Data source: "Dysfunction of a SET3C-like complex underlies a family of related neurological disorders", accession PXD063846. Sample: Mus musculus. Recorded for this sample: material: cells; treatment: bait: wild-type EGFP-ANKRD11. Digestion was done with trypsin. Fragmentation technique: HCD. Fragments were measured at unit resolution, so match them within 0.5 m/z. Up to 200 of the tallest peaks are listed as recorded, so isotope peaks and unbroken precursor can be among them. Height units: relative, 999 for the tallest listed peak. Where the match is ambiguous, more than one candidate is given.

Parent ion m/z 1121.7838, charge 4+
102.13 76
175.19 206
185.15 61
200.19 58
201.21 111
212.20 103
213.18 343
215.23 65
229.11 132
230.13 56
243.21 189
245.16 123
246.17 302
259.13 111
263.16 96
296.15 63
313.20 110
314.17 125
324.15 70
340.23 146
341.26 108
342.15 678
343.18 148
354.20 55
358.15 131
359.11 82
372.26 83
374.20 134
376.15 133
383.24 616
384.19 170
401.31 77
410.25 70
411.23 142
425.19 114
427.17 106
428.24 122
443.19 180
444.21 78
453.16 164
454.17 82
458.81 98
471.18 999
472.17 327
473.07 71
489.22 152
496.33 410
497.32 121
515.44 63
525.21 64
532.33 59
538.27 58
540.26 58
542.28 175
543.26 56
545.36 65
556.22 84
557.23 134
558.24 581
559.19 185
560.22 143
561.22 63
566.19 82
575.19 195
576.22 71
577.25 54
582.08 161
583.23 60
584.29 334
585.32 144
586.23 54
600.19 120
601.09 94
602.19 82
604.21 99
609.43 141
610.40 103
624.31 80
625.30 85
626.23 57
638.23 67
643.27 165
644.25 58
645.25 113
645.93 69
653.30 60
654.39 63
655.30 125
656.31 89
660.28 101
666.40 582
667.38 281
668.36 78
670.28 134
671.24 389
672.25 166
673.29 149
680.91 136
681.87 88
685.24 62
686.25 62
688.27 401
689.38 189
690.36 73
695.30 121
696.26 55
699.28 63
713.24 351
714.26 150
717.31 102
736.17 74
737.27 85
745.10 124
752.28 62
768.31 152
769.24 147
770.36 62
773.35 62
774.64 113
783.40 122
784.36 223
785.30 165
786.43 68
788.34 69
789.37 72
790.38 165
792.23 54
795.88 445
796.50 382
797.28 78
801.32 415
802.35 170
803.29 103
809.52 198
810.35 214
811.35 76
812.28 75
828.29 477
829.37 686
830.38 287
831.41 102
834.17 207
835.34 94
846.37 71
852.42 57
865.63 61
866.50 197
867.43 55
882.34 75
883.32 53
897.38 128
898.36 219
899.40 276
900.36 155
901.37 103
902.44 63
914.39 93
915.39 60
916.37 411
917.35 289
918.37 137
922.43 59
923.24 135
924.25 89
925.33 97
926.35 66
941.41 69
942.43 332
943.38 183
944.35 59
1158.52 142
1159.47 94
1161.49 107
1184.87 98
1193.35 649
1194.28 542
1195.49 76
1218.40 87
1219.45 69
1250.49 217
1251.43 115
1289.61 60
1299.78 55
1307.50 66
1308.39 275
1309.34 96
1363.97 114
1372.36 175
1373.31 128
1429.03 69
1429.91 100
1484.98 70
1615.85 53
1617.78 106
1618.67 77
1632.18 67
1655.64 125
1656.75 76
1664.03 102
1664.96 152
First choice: QALDM(+15.99)ILDLEPDEELEDNPNQSDLIEQAAEM(+15.99)LYGLIHAR (0.99)
PTMs: oxidation on M5 and oxidation on M31
Elemental formula: C191H303N49O71S2
Mass error: +0.3 ppm
Matched intensity: 38%
Bonds covered: 24 of 38
Precursor neutral mass: 4483.106 Da
Order not shown by the fragments: Q1-A2, L9-E10, P11-L15, D17-N18, P19-D23, E26-Q27, A29-E30
Identified fragments: y7+ at 829.37; y21++ at 1193.35; y3+ at 383.24; y6+ at 666.40; y21+++ at 795.88; b7+ at 801.32; b8+ at 916.37; y4+ at 496.33; b6+ at 688.27; b6-NH3+ at 671.24; y8+ at 942.43; y2+ at 246.17; b8+ isotope at 917.35; y7+ isotope at 830.38; y6+ isotope at 667.38; b8-NH3+ at 899.40; b7-NH3+ at 784.36; b8-H2O+ at 898.36; y1+ at 175.19; y14++ at 809.52; b5+ at 575.19; b6+ isotope at 689.38; y8+ isotope at 943.38; y24++ at 1372.36; b7+ isotope at 802.35; y3+ isotope at 384.19; b6-NH3+ isotope at 672.25; b8-NH3+ isotope at 900.36; b10+ at 1158.52; y5+ at 609.43; y12++ at 680.91; b6-H2O+ at 670.28; b5-H2O+ at 557.23; y2-NH3+ at 229.11; b4+ at 428.24; b7-H2O+ at 783.40; y4+ isotope at 497.32; y11++ at 645.25; b3+ at 313.20; y14+ at 1617.78; y29++ at 1664.03; a6+ at 660.28; b10+ isotope at 1159.47; y14+ isotope at 1618.67; b5+ isotope at 576.22; y23++ at 1307.50; y9++ at 545.36; b3-NH3+ at 296.15; a7+ at 773.35; y11+ at 1289.61; y16++ at 922.43; b2+ at 200.19